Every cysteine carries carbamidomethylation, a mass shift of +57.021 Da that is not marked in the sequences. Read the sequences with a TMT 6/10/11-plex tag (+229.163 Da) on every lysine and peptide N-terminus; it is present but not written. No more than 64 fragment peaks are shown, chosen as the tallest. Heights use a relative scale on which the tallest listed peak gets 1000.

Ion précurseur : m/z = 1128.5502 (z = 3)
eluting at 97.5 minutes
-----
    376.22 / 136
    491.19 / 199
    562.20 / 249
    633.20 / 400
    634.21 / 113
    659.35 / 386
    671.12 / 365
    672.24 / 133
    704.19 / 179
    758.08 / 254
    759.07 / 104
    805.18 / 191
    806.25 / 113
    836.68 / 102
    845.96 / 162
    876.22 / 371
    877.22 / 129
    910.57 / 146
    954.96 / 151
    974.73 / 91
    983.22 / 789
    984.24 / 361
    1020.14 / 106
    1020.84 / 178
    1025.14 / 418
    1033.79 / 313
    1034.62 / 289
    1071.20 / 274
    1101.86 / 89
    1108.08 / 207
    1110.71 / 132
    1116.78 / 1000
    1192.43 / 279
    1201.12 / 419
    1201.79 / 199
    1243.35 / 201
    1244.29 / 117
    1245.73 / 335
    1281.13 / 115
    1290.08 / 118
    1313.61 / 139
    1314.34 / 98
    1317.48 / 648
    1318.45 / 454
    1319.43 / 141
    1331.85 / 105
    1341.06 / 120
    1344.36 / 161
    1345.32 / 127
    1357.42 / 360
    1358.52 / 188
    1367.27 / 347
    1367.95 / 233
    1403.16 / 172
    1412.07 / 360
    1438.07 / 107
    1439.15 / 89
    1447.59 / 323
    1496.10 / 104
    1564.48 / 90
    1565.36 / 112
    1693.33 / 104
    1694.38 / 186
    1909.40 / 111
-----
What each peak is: 491.19 (y2), 562.20 (y3), 633.20 (y4), 634.21 (y4 iso1), 659.35 (y12++), 671.12 (b3), 672.24 (b3 iso1), 704.19 (y5), 758.08 (b4), 759.07 (b4 iso1), 805.18 (y6), 806.25 (y6 iso1), 845.96 (y17++), 876.22 (y7), 877.22 (y7 iso1), 910.57 (y18++), 954.96 (b15++), 983.22 (b6 or b16++), 1020.84 (y20++), 1033.79 (b17++), 1071.20 (y21++), 1116.78 (b19-H2O++), 1201.12 (y23++), 1243.35 (b8), 1244.29 (b8 iso1), 1281.13 (b23-H2O++), 1290.08 (b23++), 1313.61 (y25++), 1317.48 (y12), 1318.45 (y12 iso1), 1344.36 (b9), 1345.32 (b9 iso1), 1357.42 (y26++), 1367.27 (b25-H2O++), 1412.07 (b26++), 1438.07 (b27-H2O++), 1447.59 (b27++), 1564.48 (b11)
Top hit: DYYSPQPYTGYEGGTGTPSGTVATAAADK [99%]
Mods: only the fixed ones | Elemental formula: C144[13C]8H225N33[15N]2O52 | Theoretical neutral mass: 3382.6247 Da | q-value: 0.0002 | From protein: Retinoic acid-induced protein 1 (Rai1, Q61818) | Measured neutral mass: 3382.629 Da

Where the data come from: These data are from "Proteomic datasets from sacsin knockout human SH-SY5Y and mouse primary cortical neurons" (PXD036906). Biological source: Mus musculus. The protease here was trypsin. Peptide fragmentation: CID. Fragment m/z values are accurate only to about 0.5.